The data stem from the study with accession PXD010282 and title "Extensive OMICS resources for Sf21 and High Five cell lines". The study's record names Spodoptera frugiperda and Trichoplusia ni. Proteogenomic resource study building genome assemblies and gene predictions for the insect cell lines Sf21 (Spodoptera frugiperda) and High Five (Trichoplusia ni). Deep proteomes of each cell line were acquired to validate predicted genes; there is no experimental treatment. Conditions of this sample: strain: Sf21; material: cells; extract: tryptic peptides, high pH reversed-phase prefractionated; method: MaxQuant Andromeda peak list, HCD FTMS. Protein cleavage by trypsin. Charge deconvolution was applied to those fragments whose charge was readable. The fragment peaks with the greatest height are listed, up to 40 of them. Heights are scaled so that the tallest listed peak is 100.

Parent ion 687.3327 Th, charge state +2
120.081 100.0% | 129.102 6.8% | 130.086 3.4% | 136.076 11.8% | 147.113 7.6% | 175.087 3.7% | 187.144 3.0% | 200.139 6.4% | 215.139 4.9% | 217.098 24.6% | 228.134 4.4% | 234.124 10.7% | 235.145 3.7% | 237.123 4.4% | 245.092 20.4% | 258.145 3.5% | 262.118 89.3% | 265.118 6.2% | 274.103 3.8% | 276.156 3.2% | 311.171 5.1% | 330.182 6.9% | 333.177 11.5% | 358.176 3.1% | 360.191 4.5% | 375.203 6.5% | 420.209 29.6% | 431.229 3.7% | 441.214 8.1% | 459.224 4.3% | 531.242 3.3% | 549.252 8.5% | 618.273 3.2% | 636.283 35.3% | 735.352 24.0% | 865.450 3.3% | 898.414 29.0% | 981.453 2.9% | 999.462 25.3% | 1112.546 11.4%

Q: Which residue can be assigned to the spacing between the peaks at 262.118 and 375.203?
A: The peaks are 113.085 apart, matching leucine or isoleucine (L/I) with residue mass 113.084.

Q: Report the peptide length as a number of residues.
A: It contains 12 residues.

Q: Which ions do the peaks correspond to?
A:
y1: 147.113
y2: 276.156
y3: 333.177
y4: 420.209
y5: 549.252
y6: 636.283
y7: 735.352
y8: 898.414
y9: 999.462
y10: 1112.546
b2: 262.118
b3: 375.203
y1-H2O: 129.102
y1-NH3: 130.086
y2-H2O: 258.145
y5-H2O: 531.242
y6-H2O: 618.273
y9-H2O: 981.453
b2-NH3: 245.092
b3-NH3: 358.176
b4-NH3: 459.224
a2: 234.124
internal-LT-CO: 187.144
internal-NL-CO: 200.139
internal-LT: 215.139
internal-NL: 228.134
internal-TY-CO: 237.123
internal-TY: 265.118
internal-ESG: 274.103
imm F: 120.081
imm Y: 136.076

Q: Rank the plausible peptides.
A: FNLTYVSESGEK
How sure: confident

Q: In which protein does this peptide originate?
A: threonine--tRNA ligase (LOC118265931, A0A9R0DP05, Spodoptera frugiperda), residues 573 to 584; the same sequence is also encoded elsewhere (other genes: 1).

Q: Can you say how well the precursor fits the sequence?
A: Error -0.2 ppm vs. calculated m/z 687.3328.